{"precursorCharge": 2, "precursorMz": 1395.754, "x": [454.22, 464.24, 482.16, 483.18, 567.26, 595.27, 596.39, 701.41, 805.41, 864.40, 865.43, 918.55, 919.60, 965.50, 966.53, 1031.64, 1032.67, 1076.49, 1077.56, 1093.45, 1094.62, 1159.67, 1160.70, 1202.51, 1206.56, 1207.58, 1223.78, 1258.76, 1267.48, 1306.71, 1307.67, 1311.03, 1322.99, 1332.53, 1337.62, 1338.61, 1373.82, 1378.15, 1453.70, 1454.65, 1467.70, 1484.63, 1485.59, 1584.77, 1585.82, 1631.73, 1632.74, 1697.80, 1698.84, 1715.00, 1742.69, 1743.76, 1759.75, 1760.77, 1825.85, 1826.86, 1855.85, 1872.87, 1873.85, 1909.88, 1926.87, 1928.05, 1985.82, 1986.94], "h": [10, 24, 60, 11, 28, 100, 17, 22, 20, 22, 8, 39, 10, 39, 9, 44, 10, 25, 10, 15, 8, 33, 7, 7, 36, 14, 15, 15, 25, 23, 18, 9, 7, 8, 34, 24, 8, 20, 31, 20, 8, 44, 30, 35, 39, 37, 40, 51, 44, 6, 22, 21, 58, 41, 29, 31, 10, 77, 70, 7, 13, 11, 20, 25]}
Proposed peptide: [Carbamidomethyl]-ISSHIPLIIQFFMLQTYGQQLQK
P(correct): 70%
Could also be: ISSH[Carbamidomethyl]IPLIIQFFMLQTYGQQLQK, 15%
The fragments leave the site open.
Organism: Homo sapiens
Ions assigned under the best match:
mz,ion
454.22,a4
464.24,b4-H2O
482.16,b4
483.18,b4 isotope
567.26,a5
595.27,b5
596.39,b5 isotope
701.41,y6
805.41,b7
864.40,y7
865.43,y7 isotope
918.55,b8
919.60,b8 isotope
965.50,y8
966.53,y8 isotope
1031.64,b9
1032.67,b9 isotope
1076.49,y9-NH3
1077.56,y9-NH3 isotope
1093.45,y9
1094.62,y9 isotope
1159.67,b10
1160.70,b10 isotope
1202.51,b20++
1206.56,y10
1207.58,y10 isotope
1223.78,y20++
1306.71,b11
1307.67,b11 isotope
1322.99,b22++
1337.62,y11
1338.61,y11 isotope
1453.70,b12
1454.65,b12 isotope
1467.70,y12-NH3
1484.63,y12
1485.59,y12 isotope
1584.77,b13
1585.82,b13 isotope
1631.73,y13
1632.74,y13 isotope
1697.80,b14
1698.84,b14 isotope
1742.69,y14-NH3
1743.76,y14-NH3 isotope
1759.75,y14
1760.77,y14 isotope
1825.85,b15
1826.86,b15 isotope
1855.85,y15-NH3
1872.87,y15
1873.85,y15 isotope
1909.88,b16-NH3
1926.87,b16
1928.05,b16 isotope
1985.82,y16
1986.94,y16 isotope

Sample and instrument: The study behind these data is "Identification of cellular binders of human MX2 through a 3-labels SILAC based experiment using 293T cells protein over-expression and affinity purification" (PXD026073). Sample species: Homo sapiens. Sample conditions: strain: 293T; material: cell lysate; extract: streptavidin affinity purification. Proteolytic enzyme: trypsin. Spectrometer: LTQ Orbitrap Velos. Fragments were measured at unit resolution, so match them within 0.5 m/z.